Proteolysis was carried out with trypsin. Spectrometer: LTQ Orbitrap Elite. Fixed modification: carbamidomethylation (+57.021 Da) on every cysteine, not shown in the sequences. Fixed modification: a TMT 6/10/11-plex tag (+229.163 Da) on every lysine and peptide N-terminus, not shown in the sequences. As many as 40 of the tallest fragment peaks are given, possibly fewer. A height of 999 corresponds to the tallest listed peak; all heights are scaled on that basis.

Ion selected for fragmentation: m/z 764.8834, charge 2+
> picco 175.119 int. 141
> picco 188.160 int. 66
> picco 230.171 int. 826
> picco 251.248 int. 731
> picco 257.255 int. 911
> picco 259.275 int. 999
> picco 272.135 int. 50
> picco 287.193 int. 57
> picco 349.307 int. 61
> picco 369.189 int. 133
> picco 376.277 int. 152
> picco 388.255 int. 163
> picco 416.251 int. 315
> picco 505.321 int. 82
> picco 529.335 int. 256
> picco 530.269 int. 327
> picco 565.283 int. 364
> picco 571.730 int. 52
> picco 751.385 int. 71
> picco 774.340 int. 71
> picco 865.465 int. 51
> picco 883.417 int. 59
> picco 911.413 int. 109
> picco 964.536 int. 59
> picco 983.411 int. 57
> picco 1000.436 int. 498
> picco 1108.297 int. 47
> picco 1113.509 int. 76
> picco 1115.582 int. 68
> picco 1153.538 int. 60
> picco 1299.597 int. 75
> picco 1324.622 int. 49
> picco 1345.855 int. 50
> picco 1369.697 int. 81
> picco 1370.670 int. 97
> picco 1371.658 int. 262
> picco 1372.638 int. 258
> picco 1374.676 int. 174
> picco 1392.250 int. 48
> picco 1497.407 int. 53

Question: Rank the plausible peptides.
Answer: WIPEEDGSPNR - 0.99

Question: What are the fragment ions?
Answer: 175.119 y1; 530.269 y5; 774.340 y7; 1000.436 y9; 416.251 b1; 529.335 b2; 272.135 y2-NH3; 369.189 y3-NH3; 983.411 y9-NH3; 388.255 a1; 230.171 cleaved tag

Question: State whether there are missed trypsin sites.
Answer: There are none.

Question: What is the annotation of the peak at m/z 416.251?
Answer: You are looking at b1 at m/z 416.251, which corresponds to the first residue (W), charge 1+.

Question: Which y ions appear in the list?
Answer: y1, y5, y7 and y9.